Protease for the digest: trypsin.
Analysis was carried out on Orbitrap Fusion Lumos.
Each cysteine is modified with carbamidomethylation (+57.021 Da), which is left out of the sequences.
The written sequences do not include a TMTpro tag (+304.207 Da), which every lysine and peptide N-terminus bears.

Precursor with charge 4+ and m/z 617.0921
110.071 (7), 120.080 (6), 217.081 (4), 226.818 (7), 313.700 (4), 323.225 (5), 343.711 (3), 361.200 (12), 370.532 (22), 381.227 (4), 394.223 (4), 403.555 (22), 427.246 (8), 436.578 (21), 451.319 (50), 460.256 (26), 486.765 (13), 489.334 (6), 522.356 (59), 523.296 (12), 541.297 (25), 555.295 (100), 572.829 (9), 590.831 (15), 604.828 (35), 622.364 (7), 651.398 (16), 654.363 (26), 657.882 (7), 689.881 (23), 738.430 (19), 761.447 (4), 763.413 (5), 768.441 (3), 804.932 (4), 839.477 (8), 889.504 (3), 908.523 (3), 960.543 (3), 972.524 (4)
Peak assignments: y1 at 451.319 | y2 at 522.356 | y3 at 651.398 | y4 at 738.430 | y5 at 839.477 | y13^3 at 541.297 | b2 at 489.334 | b3^2 at 313.700 | b7 at 972.524 | b7^2 at 486.765 | b8^2 at 555.295 | b8^3 at 370.532 | b9^2 at 604.828 | b9^3 at 403.555 | b10^2 at 654.363 | b10^3 at 436.578 | b11^2 at 689.881 | b11^3 at 460.256 | b12^2 at 763.413 | b7-64 at 908.523 | b13-18^2 at 804.932 | internal-SE at 217.081 | immonium H at 110.071 | immonium F at 120.080
Best candidate: LAHAM(ox)GAHVVAFTTSEAK, firm, 99%
Chemical formula: C97[13C]14H179N25[15N]4O31S | Calculated mass: 2464.3394 Da | Precursor mass error: -0.0 ppm | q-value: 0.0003